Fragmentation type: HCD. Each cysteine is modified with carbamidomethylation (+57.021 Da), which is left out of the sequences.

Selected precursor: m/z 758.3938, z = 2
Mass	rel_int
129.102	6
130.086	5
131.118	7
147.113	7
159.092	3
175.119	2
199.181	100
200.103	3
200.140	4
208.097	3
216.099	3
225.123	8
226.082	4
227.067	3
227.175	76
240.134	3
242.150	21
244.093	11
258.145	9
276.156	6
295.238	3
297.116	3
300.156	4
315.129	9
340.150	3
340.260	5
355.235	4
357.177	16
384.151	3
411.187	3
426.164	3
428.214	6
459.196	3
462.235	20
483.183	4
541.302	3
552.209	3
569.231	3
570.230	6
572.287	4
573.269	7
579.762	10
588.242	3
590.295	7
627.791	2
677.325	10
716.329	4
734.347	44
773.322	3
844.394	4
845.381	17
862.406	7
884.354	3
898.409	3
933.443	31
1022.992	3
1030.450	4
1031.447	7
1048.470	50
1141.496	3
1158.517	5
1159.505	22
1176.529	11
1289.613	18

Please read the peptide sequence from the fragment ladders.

The precursor has m/z 758.3938 and charge 2+, which gives a neutral mass of 1514.773 Da.

We read the y series from the C-terminus, starting from water plus a proton (19.018):
y1 147.113: +128.095 = K
y2 276.156: +129.043 = E
y3 462.235: +186.079 = W
y4 590.295: +128.060 = Q
y5 677.325: +87.030 = S
y6 734.347: +57.022 = G
y7 862.406: +128.059 = Q
y8 933.443: +71.037 = A
y9 1048.470: +115.027 = D
y10 1176.529: +128.059 = Q
y11 1289.613: +113.084 = L/I
From: last y ion; to: whole peptide (MH+); difference: 226.17 = possibly L/I + L/I

Beginning at a proton (1.007), read the b ions from the N-terminus:
b2 227.175: +226.168 = possibly L/I + L/I
b3 340.260: +113.085 = L/I

Result: [gap 226.168]LQDAQGSQWEK, incomplete where a mass is shown. Leu and Ile weigh the same, so both are written L.

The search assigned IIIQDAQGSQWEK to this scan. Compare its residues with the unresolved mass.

- II: calculated 226.168, observed 226.168
The whole peptide comes to 1514.773 Da, against 1514.773 measured.

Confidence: 0.99
Interpreted peaks: 129.102 -> y1-H2O; 130.086 -> y1-NH3; 147.113 -> y1; 159.092 -> immonium W; 199.181 -> a2; 200.103 -> AQ internal; 216.099 -> SQ internal; 227.175 -> b2; 242.150 -> IQ internal; 244.093 -> QD internal; 258.145 -> y2-H2O; 276.156 -> y2; 315.129 -> QDA internal; 340.260 -> b3; 355.235 -> IIQ internal; 357.177 -> IQD internal; 428.214 -> IQDA internal; 459.196 -> GSQW internal; 462.235 -> y3; 572.287 -> y4-H2O; 573.269 -> y4-NH3; 579.762 -> y10-H2O++; 590.295 -> y4; 677.325 -> y5; 734.347 -> y6; 844.394 -> y7-H2O; 845.381 -> y7-NH3; 862.406 -> y7; 933.443 -> y8; 1030.450 -> y9-H2O; 1031.447 -> y9-NH3; 1048.470 -> y9; 1158.517 -> y10-H2O; 1159.505 -> y10-NH3; 1176.529 -> y10; 1289.613 -> y11